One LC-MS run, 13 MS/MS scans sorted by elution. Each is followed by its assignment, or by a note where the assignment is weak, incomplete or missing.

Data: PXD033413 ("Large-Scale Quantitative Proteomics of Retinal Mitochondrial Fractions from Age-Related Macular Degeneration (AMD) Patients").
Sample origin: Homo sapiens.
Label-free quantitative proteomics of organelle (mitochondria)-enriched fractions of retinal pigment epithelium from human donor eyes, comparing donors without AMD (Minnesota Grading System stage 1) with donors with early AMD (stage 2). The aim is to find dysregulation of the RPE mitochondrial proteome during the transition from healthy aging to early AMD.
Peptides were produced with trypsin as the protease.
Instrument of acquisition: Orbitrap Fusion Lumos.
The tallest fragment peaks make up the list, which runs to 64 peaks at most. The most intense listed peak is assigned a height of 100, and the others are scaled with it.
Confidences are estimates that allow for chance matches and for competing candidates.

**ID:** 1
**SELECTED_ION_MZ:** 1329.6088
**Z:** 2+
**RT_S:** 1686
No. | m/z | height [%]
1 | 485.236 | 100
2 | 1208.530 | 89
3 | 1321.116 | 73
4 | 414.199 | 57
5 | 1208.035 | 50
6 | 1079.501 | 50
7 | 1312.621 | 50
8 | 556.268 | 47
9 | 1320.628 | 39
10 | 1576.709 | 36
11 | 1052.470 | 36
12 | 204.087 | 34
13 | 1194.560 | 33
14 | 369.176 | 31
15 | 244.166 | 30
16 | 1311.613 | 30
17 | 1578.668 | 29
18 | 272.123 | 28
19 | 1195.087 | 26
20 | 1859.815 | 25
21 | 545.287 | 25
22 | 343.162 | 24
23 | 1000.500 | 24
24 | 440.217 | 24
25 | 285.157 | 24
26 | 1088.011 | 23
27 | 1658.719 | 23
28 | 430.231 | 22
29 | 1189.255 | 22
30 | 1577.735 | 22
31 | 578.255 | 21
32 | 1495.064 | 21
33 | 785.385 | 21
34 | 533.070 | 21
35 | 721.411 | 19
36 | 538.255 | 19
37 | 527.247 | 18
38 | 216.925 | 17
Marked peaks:
244.166 y2
272.123 b3
285.157 internal AAAA
343.162 b4
369.176 internal APAE
414.199 b5
430.231 y4
485.236 b6
527.247 internal PAESAA
538.255 b7-H2O
556.268 b7
1000.500 y9
1208.035 b26++
1208.530 b26++ isotope
1576.709 y15
1658.719 b19
Interpretation: AAEAAAAPAESAAPAAGEEPSKEEGEPK with a sodium ion in place of a proton (+21.982 Da) (unlocalised) - tentative

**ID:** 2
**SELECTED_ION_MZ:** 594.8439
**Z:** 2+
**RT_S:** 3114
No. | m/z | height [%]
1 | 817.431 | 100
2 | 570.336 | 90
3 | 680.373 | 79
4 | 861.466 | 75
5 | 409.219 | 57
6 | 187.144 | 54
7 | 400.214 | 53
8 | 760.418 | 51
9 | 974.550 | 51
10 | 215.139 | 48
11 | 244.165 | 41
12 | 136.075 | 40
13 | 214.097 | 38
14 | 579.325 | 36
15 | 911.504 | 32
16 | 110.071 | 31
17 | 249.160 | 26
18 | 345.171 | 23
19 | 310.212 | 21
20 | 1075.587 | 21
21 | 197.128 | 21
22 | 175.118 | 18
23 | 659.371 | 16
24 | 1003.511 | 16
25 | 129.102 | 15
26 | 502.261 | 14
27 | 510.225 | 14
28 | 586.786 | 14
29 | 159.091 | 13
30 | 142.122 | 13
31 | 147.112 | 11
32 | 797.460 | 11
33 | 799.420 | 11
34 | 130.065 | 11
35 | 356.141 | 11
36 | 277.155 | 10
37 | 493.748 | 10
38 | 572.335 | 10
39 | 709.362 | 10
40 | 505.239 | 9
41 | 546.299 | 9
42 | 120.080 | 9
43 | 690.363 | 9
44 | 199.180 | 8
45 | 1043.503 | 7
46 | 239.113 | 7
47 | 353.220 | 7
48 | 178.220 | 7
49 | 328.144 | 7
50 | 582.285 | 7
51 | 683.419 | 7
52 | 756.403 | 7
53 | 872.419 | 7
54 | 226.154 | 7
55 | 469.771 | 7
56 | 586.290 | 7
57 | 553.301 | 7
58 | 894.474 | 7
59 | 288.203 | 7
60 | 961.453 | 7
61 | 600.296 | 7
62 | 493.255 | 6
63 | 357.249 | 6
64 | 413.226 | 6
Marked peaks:
129.102 y1-H2O
147.112 y1
187.144 a2
197.128 b2-H2O
215.139 b2
226.154 y2-H2O
244.165 y2
310.212 b3-H2O
357.249 y3
572.335 y5
659.371 y6
760.418 y7
861.466 y8
974.550 y9
1075.587 y10
Interpretation: LTLTTSQSLPK - firm
Mods: none
Elemental formula: C52H93N13O18
Explained intensity: 32%
Backbone bonds with an ion: 9 of 10

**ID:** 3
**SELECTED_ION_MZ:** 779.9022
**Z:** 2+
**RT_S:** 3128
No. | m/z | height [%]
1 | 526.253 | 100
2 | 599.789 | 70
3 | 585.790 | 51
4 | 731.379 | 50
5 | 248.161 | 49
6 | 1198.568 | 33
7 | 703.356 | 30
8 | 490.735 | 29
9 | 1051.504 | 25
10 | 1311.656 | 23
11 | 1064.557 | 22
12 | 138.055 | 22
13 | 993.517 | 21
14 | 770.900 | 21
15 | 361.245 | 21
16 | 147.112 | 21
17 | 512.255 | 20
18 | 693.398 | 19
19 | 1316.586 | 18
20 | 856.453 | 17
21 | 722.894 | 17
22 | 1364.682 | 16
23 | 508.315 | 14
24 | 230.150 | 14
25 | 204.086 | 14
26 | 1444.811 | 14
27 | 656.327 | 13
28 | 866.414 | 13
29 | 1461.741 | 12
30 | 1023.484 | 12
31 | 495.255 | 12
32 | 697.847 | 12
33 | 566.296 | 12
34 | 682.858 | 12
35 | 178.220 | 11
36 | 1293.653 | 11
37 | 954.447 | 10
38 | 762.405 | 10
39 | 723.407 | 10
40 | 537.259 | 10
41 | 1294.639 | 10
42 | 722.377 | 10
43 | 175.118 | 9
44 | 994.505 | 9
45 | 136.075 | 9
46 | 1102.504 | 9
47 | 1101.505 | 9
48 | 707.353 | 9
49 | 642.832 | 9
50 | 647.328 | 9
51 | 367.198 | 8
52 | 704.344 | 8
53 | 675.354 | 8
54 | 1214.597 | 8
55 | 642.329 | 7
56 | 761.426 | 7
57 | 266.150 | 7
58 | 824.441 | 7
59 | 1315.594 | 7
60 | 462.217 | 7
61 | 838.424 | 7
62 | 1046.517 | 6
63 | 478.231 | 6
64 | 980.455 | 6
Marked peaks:
136.075 Y immonium
147.112 y1
230.150 y2-H2O
248.161 y2
266.150 b3
361.245 y3
367.198 b4
462.217 b9++
478.231 b5-NH3
490.735 b10++
495.255 b5
508.315 y4
526.253 b11++
566.296 b6
599.789 b12++
647.328 y12++
656.327 b13++
675.354 a7
682.858 y13++
693.398 y7
697.847 b14-H2O++
703.356 b7
722.377 y14-H2O++
731.379 y14++
770.900 precursor-H2O++
838.424 a8
856.453 y8
866.414 b8
980.455 b10
993.517 y9
1051.504 b11
1064.557 y10
1198.568 b12
1293.653 y12
1294.639 b13-NH3
1311.656 b13
1364.682 y13
1461.741 y14
Interpretation: PPATQAHYGGAFLTK - firm
Mods: none
Elemental formula: C72H107N19O20
Explained intensity: 71%
Backbone bonds with an ion: 14 of 14
Termini: one end was not made by the enzyme

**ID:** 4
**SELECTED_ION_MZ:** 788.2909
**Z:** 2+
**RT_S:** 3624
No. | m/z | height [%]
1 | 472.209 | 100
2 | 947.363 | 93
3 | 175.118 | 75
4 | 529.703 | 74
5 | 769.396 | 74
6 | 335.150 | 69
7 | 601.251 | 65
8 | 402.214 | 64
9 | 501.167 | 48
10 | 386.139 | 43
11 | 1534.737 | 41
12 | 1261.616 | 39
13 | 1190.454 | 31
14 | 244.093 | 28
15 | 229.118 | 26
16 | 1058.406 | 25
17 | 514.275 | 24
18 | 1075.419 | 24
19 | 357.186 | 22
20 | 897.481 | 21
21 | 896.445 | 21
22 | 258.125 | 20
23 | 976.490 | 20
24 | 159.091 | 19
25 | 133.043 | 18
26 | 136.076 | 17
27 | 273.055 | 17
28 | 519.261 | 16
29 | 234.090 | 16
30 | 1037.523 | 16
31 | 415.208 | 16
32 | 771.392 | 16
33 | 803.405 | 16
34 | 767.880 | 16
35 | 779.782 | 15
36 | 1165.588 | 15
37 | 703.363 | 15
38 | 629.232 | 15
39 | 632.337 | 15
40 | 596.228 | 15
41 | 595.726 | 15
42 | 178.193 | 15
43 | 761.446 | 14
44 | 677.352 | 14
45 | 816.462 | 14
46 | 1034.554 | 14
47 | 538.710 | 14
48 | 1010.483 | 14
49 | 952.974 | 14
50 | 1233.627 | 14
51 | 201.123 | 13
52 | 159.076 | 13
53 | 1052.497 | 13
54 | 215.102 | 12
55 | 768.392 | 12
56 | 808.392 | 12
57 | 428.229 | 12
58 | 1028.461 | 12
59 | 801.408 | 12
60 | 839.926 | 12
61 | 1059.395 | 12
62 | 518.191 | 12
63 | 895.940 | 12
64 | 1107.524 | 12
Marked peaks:
133.043 C(cam) immonium
159.091 W immonium
175.118 y1
201.123 internal LD-CO
229.118 internal LD
244.093 internal DQ
273.055 b2
335.150 y2
386.139 b3
472.209 y3
501.167 b4
529.703 y7-NH3++
595.726 y8++
596.228 y8++ isotope
601.251 y4
629.232 b5
779.782 precursor-NH3++
947.363 y6
1058.406 y7-NH3
1075.419 y7
1190.454 y8
Interpretation: C[Pyro-carbamidomethyl]ELDQC[Carbamidomethyl]WEHC[Carbamidomethyl]R - fair

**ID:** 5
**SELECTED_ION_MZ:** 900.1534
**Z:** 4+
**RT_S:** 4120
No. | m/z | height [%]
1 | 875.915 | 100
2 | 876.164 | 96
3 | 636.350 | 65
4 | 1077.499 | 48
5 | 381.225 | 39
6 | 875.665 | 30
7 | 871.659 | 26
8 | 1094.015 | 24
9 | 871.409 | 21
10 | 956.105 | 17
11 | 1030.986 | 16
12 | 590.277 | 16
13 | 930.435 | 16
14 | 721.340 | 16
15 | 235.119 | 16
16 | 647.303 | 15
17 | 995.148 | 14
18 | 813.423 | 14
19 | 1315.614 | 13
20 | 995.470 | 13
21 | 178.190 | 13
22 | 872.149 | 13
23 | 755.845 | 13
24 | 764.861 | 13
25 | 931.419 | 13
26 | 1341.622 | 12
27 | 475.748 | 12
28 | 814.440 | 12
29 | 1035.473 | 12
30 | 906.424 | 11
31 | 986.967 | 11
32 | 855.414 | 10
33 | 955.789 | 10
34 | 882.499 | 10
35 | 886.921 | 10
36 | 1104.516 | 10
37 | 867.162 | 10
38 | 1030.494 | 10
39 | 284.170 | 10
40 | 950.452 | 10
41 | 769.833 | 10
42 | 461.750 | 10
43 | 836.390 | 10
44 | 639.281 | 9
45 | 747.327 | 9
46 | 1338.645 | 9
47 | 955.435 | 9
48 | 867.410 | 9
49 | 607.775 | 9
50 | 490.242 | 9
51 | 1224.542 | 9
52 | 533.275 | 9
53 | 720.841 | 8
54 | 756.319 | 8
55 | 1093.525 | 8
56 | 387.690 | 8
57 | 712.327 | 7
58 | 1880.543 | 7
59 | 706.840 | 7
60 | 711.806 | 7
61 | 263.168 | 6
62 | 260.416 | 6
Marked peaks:
284.170 y2
381.225 y3
475.748 b8-H3PO4++
490.242 internal PSAPH
590.277 b10-H3PO4++
607.775 y11++
636.350 y6
639.281 b10++
647.303 b11-H3PO4++
720.841 b12-H3PO4++
747.327 b19+++
769.833 b12++
813.423 b7-H3PO4
836.390 y16++
875.665 precursor-H3PO4++++
875.915 precursor-H3PO4++++ isotope
876.164 precursor-H3PO4++++ 2nd isotope
886.921 y17++
930.435 y18++
986.967 y19++
1030.494 y20++
1077.499 y10
Interpretation: FRT[Phospho]PSELHNDNFSLSTIAEGSHPNDDPSAPHK - tentative; FRTPS[Phospho]ELHNDNFSLSTIAEGSHPNDDPSAPHK - speculative

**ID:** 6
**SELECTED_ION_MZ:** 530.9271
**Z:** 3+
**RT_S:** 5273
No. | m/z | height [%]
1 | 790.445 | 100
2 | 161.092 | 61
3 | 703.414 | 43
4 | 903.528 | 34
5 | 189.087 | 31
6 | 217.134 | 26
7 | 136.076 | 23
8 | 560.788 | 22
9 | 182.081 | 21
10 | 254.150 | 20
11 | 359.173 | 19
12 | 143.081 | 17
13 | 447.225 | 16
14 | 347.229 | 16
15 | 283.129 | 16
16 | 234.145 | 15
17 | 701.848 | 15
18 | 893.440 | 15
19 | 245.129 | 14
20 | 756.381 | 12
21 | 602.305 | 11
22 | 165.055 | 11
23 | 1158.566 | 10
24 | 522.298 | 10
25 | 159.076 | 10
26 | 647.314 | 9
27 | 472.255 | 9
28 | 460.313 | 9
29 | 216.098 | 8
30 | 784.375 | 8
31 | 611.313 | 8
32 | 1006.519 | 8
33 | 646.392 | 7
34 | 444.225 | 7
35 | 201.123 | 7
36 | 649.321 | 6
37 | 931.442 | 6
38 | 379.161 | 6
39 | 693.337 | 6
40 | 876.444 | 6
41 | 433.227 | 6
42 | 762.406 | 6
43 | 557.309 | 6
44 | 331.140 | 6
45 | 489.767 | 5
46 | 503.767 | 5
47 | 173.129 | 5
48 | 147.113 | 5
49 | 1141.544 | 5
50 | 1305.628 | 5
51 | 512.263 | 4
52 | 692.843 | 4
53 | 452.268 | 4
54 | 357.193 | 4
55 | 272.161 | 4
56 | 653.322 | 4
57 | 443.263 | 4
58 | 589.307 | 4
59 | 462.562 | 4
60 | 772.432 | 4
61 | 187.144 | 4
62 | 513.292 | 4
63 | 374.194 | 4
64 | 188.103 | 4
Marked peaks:
136.076 Y immonium
161.092 a2
182.081 y1
189.087 b2
283.129 y2
359.173 internal PFN
379.161 y3-H2O
472.255 internal PFNL
512.263 internal NLFH
647.314 y5
653.322 y10++
692.843 y11-H2O++
693.337 y11-NH3++
701.848 y11++
756.381 internal PFNLFH
784.375 y6
931.442 y7
1141.544 y9-NH3
1158.566 y9
1305.628 y10
Interpretation: TSPFNLFHHINTY - firm
Mods: none
Elemental formula: C75H103N19O20
Explained intensity: 34%
Backbone bonds with an ion: 8 of 12
Termini: one end was not made by the enzyme

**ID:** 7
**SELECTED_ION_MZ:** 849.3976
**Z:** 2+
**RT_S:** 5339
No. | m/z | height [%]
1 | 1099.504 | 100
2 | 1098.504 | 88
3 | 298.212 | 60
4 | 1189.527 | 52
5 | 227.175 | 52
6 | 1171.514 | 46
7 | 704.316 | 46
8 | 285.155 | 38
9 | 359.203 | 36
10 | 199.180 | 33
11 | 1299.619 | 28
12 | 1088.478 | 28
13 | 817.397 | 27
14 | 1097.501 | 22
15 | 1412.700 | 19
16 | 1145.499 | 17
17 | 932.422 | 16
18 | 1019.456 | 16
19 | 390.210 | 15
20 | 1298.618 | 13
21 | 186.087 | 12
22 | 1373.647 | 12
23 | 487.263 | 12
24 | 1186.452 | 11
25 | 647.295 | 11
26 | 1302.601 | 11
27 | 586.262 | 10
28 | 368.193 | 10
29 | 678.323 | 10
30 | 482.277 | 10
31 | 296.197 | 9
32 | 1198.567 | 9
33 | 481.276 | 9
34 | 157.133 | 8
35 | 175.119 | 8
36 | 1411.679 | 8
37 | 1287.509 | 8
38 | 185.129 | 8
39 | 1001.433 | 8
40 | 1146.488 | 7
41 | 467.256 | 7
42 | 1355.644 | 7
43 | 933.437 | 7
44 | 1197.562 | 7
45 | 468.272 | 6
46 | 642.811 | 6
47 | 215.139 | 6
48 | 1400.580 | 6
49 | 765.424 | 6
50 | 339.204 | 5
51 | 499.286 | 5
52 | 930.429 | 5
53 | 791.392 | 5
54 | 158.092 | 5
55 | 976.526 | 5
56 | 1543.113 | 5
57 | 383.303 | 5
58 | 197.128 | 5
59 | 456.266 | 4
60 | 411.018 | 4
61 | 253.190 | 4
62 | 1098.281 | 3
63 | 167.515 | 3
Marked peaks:
157.133 internal LA-CO
158.092 y1-NH3
175.119 y1
185.129 internal LA
197.128 internal LT-H2O
199.180 a2
215.139 internal LT
227.175 b2
298.212 b3
359.203 y3
487.263 y4
647.295 y5
704.316 y6
817.397 y7
932.422 y8
1019.456 y9
1088.478 y10-H3PO4
1186.452 y10
1189.527 y11-H3PO4
1287.509 y11
1302.601 y12-H3PO4
1373.647 y13-H3PO4
1400.580 y12
Interpretation: LLALTS[Phospho]SDLGC[Carbamidomethyl]QPSR - good
Mods: phosphorylation on S6 and carbamidomethylation on C11
Elemental formula: C67H117N20O27PS
Explained intensity: 45%
Backbone bonds with an ion: 12 of 14

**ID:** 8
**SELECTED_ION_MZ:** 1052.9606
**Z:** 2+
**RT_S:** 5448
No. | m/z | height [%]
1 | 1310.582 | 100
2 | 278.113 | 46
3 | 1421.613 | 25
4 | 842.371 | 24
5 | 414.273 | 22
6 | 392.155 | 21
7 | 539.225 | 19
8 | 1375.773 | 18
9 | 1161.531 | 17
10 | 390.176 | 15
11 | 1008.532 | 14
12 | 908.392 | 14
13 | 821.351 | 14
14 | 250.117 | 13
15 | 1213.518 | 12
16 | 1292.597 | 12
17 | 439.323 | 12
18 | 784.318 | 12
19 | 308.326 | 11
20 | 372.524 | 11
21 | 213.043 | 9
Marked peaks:
250.117 a2
278.113 b2
390.176 internal NFQ
392.155 b3
539.225 b4
821.351 y8
908.392 y9
1213.518 y12
1310.582 y13
1421.613 y14-NH3
Interpretation: NYNFQQPGFTSGTGHFTAM - good
Mods: none
Elemental formula: C94H129N25O29S
Explained intensity: 63%
Backbone bonds with an ion: 7 of 18
Termini: one end was not made by the enzyme

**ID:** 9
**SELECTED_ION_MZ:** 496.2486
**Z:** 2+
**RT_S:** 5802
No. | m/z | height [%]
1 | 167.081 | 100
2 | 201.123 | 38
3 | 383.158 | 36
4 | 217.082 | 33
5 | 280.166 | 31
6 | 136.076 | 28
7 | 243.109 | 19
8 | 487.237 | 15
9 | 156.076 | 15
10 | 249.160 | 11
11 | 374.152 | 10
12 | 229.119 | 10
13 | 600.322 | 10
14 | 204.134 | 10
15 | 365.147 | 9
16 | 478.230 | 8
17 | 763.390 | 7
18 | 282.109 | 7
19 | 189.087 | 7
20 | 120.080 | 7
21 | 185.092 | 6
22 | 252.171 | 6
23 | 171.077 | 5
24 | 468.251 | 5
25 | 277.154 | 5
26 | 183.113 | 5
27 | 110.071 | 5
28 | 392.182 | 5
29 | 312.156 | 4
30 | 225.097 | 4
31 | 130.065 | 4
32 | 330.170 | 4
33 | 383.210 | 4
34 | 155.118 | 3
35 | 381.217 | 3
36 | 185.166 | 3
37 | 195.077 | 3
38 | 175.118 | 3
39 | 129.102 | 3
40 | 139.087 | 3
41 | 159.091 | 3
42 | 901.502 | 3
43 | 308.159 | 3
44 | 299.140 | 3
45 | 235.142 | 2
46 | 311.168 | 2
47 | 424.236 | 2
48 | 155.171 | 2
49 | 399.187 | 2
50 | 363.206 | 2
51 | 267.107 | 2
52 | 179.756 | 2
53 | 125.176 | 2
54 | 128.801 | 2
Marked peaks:
110.071 H immonium
136.076 Y immonium
156.076 y1
201.123 a2
225.097 y2-H2O
229.119 b2
243.109 y2
374.152 y3
392.182 b3
487.237 y4
600.322 y5
763.390 y6
Interpretation: DLYILMSH - firm
Mods: none
Elemental formula: C45H70N10O13S
Explained intensity: 32%
Backbone bonds with an ion: 6 of 7
Termini: one end was not made by the enzyme

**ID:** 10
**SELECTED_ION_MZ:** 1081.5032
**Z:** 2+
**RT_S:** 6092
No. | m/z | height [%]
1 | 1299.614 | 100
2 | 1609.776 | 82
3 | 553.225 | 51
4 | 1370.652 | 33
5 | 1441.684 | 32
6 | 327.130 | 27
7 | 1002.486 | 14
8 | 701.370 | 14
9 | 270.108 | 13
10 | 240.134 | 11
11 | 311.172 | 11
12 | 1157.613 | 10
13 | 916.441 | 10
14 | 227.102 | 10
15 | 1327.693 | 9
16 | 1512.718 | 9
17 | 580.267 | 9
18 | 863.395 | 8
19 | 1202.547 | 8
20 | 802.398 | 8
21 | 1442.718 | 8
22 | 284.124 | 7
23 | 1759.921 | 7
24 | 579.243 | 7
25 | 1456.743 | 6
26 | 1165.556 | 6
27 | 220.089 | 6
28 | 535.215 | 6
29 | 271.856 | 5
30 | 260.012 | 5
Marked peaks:
227.102 b2
240.134 internal PAA
270.108 internal GPD
284.124 b3
327.130 internal GPDG
535.215 b6-H2O
553.225 b6
1370.652 y12
1441.684 y13
1512.718 y14
1609.776 y15
Interpretation: EPGPDGPAASGPAAIREGWFR with an aluminium ion in place of three protons (+23.958 Da) (unlocalised) - speculative

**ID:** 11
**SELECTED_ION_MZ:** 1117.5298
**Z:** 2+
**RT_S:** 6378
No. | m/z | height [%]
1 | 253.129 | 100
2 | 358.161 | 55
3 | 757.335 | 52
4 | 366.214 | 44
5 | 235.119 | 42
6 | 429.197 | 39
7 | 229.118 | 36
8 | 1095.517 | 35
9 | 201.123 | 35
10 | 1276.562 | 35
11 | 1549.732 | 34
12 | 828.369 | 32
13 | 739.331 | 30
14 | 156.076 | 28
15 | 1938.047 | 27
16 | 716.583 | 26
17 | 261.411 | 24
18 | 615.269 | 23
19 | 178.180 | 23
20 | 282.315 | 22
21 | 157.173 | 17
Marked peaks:
156.076 y1
201.123 a2
229.118 b2
235.119 y2-H2O
253.129 y2
358.161 b3
366.214 y3
429.197 b4
615.269 b6
739.331 b8-H2O
757.335 b8
828.369 b9
Interpretation: DLEAADAAALQAGNGEEEILPH - good
Mods: none
Elemental formula: C94H148N26O37
Explained intensity: 68%
Backbone bonds with an ion: 9 of 21
Termini: one end was not made by the enzyme

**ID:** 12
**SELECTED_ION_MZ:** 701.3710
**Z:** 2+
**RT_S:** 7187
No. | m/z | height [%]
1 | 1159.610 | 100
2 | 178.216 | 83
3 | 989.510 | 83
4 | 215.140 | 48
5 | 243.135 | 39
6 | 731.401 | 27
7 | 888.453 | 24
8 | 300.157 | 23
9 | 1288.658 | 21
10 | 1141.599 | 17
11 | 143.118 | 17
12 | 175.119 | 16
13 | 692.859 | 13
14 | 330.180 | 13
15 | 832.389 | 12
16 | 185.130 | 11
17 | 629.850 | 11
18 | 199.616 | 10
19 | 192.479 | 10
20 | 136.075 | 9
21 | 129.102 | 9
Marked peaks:
175.119 y1
215.140 a2
243.135 b2
300.157 b3
692.859 precursor-NH3++
888.453 y7
989.510 y8
1141.599 y10-H2O
1159.610 y10
1288.658 y11
Interpretation: LEGLTD[Dehydrated]EINFLR - fair; LEGLTDE[Dehydrated]INFLR - speculative

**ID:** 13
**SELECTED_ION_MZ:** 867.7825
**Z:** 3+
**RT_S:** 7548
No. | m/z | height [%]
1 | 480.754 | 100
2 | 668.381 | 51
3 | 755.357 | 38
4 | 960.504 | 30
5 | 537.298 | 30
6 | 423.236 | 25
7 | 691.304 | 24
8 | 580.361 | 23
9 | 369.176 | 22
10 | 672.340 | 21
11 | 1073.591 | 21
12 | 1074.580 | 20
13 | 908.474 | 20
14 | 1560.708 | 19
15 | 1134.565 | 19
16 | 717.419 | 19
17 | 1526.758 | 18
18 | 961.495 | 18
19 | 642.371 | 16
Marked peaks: no assignments
Interpretation: no confident match